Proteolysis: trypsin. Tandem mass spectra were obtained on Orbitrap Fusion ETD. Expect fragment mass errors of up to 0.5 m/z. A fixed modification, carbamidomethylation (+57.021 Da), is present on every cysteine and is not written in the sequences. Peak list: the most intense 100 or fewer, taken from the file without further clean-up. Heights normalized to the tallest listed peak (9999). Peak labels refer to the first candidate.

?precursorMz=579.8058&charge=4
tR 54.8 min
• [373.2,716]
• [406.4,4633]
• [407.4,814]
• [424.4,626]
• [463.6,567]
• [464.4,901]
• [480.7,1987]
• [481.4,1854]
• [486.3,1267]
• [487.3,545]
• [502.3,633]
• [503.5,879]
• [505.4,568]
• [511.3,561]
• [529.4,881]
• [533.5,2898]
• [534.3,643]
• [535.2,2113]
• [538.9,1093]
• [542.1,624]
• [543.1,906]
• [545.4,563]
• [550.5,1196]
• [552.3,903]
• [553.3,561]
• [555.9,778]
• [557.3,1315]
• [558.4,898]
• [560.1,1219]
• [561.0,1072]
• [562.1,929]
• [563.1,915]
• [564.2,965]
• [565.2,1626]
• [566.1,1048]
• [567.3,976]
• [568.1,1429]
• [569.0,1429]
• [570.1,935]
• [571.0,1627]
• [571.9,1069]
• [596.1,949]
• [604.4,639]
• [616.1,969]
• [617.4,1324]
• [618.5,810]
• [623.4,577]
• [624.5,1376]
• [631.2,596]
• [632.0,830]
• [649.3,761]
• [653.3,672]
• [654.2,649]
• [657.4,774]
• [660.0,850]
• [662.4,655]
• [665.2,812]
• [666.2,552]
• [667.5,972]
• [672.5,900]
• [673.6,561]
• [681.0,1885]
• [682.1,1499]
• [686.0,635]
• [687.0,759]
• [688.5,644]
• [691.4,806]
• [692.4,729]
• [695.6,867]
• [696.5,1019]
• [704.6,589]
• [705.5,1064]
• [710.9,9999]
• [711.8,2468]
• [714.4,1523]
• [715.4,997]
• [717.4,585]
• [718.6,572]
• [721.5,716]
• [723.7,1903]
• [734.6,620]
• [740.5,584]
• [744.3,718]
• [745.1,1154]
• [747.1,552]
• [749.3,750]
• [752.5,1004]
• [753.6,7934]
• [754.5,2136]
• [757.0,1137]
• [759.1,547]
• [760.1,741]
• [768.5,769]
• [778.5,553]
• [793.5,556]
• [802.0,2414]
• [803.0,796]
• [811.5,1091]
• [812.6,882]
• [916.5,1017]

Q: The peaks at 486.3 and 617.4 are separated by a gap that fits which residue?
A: The match is methionine (M): gap 131.1, residue mass 131.0.

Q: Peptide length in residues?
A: It has 20 residues.

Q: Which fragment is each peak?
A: {"753.6": "b13^2", "406.4": "y7^2", "802.0": "b14^2", "714.4": "y6", "617.4": "y5", "486.3": "y4", "811.5": "y7", "596.1": "b10^2", "749.3": "b6", "373.2": "y3", "487.3": "y4 M+1"}

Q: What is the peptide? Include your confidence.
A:
#1 ARDDYKTLINAEDPPMIVVR 99%

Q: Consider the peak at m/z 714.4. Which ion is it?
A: Peak at m/z 714.4, assigned y6: the last 6 residues (PMIVVR), charge 1+.

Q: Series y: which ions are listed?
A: y3, y4, y5, y6 and y7.